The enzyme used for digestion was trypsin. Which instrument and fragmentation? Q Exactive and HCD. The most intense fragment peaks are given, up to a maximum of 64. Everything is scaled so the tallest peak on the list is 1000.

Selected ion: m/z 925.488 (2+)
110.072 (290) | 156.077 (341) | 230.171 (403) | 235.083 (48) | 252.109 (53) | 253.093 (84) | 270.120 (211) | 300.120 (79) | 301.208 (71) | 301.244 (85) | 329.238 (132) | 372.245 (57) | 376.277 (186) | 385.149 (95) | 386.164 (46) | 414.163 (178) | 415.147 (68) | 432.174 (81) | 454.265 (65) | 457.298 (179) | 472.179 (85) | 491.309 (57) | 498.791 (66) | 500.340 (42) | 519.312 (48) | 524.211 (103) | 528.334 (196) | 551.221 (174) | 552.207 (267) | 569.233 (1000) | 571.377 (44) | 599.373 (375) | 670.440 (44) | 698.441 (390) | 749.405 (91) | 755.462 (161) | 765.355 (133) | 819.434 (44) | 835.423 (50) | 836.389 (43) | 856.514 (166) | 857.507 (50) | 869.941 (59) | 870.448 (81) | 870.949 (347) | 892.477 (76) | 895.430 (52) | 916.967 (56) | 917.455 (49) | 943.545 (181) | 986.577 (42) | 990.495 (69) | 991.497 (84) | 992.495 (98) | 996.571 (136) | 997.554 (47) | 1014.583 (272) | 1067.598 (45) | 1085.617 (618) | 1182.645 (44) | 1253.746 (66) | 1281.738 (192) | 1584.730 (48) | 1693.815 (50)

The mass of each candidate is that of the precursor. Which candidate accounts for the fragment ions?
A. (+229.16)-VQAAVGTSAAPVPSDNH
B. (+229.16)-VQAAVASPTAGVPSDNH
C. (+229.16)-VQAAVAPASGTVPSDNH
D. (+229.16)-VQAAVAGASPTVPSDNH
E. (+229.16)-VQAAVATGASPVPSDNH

It is A, (+229.16)-VQAAVGTSAAPVPSDNH. Compare the matched b and y ions: 18 for A, 13 for B, 12 for C, 12 for D and 14 for E.

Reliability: very high
What each peak is: y1 = 156.077; y2 = 270.120; y3 = 385.149; y4 = 472.179; y5 = 569.233; y7 = 765.355; y8 = 836.389; b1 = 329.238; b2 = 457.298; b3 = 528.334; b4 = 599.373; b5 = 698.441; b6 = 755.462; b7 = 856.514; b8 = 943.545; b9 = 1014.583; b10 = 1085.617; b12 = 1281.738; y2-H2O = 252.109; y2-NH3 = 253.093; y5-H2O = 551.221; y5-NH3 = 552.207; b9-H2O = 996.571; b9-NH3 = 997.554; b10-H2O = 1067.598; a1 = 301.244; a3 = 500.340; a4 = 571.377; a12 = 1253.746; prec-NH3^2 = 916.967; int(PSD) = 300.120; int(PSDN) = 414.163; Imm-H = 110.072; intact tag = 230.171